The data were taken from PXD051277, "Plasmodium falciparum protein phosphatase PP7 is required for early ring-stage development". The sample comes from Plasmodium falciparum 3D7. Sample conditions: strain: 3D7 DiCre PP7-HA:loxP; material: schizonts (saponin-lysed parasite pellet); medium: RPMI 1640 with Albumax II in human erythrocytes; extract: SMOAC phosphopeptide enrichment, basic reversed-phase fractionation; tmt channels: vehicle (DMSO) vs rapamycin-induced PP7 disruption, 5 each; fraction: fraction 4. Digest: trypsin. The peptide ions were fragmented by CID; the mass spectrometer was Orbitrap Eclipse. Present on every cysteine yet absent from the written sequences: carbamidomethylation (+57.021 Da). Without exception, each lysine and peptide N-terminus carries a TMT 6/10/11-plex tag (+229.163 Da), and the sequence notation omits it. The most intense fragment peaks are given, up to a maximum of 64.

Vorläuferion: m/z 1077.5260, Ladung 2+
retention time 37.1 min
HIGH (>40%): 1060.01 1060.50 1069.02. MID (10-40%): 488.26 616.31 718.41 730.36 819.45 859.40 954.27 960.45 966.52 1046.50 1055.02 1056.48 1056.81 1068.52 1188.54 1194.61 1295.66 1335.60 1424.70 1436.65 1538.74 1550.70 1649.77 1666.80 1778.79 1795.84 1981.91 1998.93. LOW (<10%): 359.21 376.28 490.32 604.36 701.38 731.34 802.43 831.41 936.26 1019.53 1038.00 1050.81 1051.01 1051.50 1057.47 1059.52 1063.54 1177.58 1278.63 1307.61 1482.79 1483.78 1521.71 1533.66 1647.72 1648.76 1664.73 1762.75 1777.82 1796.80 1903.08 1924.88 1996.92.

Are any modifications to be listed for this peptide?
Modifications to report: none.

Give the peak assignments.
359.21: b1 | 376.28: y1 | 488.26: b2 | 490.32: y2 | 604.36: y3 | 616.31: b3 | 701.38: y4-NH3 | 718.41: y4 | 730.36: b4 | 802.43: y5-NH3 | 819.45: y5 | 831.41: a5 | 859.40: b5 | 960.45: b6 | 966.52: y6 | 1056.48: b7-H2O | 1057.47: b7-NH3 | 1063.54: y7-NH3 | 1068.52: prec-H2O 2+ | 1069.02: prec-NH3 2+ | 1177.58: y8-NH3 | 1188.54: b8 | 1194.61: y8 | 1278.63: y9-NH3 | 1295.66: y9 | 1307.61: a9 | 1335.60: b9 | 1424.70: y10 | 1436.65: b10 | 1521.71: y11-NH3 | 1533.66: b11-NH3 | 1538.74: y11 | 1550.70: b11 | 1647.72: b12-NH3 | 1649.77: y12-NH3 | 1664.73: b12 | 1666.80: y12 | 1777.82: y13-H2O | 1778.79: b13 | 1795.84: y13

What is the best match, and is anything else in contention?
EEQNETNNFTNNNK
ID confidence: 99%

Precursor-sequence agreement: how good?
The calculated value is m/z 1077.5268, and the resulting error is -0.8 ppm.

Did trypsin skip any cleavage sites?
None.

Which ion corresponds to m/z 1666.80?
m/z 1666.80: y12, the last 12 residues (QNETNNFTNNNK), charge 1+.

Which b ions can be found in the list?
b1, b2, b3, b4, b5, b6, b8, b9, b10, b11, b12 and b13.